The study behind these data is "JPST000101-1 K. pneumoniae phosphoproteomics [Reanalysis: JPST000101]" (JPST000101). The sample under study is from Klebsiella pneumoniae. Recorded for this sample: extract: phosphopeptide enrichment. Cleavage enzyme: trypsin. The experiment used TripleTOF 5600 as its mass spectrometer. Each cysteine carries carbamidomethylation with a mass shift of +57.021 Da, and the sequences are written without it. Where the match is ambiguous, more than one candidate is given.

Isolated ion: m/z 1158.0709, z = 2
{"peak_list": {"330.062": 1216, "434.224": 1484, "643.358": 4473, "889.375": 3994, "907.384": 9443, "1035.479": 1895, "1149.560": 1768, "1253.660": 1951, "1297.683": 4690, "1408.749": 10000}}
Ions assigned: 434.224 (y4), 907.384 (y8), 1035.479 (y9 +K), 643.358 (b5), 1408.749 (b12), 889.375 (y8-H2O), 1149.560 (parent-NH3²⁺)
Ranking: {"IRFPEHCGIGIKPCSEEGTK": "60%", "other": "40%"}